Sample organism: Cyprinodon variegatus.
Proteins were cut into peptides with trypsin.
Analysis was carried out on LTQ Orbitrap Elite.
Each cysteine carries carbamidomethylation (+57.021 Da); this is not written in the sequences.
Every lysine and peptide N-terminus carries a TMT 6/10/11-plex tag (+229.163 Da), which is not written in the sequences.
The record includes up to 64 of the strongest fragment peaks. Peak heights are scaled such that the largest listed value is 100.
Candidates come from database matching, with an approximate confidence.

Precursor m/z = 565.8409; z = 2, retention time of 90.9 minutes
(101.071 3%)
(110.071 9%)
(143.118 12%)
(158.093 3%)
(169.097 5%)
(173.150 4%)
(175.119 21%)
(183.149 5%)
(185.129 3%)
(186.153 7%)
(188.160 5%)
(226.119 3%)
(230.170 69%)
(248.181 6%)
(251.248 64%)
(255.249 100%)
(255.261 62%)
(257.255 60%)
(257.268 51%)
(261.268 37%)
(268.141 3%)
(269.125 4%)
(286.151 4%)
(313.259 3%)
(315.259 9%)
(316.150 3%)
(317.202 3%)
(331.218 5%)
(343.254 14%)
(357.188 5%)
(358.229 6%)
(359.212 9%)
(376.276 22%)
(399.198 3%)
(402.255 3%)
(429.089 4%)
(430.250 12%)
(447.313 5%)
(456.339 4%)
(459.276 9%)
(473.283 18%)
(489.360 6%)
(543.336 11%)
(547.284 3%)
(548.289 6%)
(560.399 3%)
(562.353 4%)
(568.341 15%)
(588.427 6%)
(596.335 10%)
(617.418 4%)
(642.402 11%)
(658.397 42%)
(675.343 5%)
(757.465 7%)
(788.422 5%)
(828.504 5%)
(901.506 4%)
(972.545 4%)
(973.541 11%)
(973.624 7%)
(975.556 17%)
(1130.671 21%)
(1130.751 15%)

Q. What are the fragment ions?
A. 101.071 (Imm-Q); 158.093 (y1-NH3); 175.119 (y1); 230.170 (tag ion); 286.151 (y2-NH3); 315.259 (a1); 343.254 (b1); 357.188 (y3-NH3); 456.339 (b2); 473.283 (y4); 658.397 (b4); 675.343 (y6); 757.465 (b5); 788.422 (y7); 828.504 (b6); 1130.671 (prec)

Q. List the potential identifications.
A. LLSDVAQR (99%)

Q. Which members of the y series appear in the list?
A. y1, y4, y6 and y7.

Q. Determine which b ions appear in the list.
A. b1, b2, b4, b5 and b6.